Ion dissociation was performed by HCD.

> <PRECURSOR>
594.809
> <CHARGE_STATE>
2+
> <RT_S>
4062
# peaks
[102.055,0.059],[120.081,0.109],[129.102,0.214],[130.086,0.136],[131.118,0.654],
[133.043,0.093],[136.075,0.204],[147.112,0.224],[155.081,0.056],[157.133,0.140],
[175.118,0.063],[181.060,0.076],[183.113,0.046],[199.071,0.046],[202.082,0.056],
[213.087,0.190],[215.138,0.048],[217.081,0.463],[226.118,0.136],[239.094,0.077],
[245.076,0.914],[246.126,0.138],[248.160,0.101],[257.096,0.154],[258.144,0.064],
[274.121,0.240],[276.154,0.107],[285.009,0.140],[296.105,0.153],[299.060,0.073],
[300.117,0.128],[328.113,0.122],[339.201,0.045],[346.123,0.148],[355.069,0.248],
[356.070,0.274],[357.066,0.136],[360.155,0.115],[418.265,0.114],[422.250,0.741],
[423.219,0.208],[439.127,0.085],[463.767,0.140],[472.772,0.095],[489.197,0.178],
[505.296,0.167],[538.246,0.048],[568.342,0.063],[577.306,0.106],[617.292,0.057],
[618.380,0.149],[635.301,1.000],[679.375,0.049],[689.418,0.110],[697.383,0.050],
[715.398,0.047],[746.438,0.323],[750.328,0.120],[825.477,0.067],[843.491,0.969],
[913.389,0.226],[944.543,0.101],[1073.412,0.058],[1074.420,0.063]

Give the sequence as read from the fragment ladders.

Precursor m/z 594.809 at 2+ works out to 1187.603 Da neutral mass.

Beginning at water plus a proton (19.018), read the y ions from the C-terminus:
y1 147.112: +128.094 = K
y2 248.160: +101.048 = T
y4 418.265: +170.105 = tentatively A + V, or G + L/I, order unknown
y5 505.296: +87.031 = S
y6 618.380: +113.084 = L/I
y7 689.418: +71.038 = A
y8 746.438: +57.020 = G
y9 843.491: +97.053 = P
y10 944.543: +101.052 = T
Intact peptide (MH+) less the final y ion: 244.07 = tentatively D + E, order unknown

b series, reading in from the N-terminus, initial value a proton (1.007):
b2 245.076: +244.069 = tentatively D + E, or M(+15.99) + P, order unknown
b3 346.123: +101.047 = T

Combined: {244.069}TPGALS{170.105}TK. These steps give only the mass of each gap. Read L as L or I.

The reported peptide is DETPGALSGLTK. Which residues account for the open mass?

DE weighs 244.070, for the gap of 244.069.
GL weighs 170.106, for the gap of 170.105.
Total: 1187.603 Da calculated, 1187.603 Da from the precursor.

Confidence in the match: 99%
Annotation: 102.06 (imm. E); 129.10 (y1-H2O); 130.09 (y1-NH3); 147.11 (y1); 155.08 (int(PG)); 215.14 (int(LT)); 217.08 (a2); 226.12 (int(PGA)); 245.08 (b2); 248.16 (y2); 258.14 (int(LSG)); 328.11 (b3-H2O); 339.20 (int(PGAL)); 346.12 (b3); 418.27 (y4); 422.25 (y9^2); 463.77 (y10-H2O^2); 472.77 (y10^2); 505.30 (y5); 618.38 (y6); 689.42 (y7); 746.44 (y8); 825.48 (y9-H2O); 843.49 (y9); 944.54 (y10)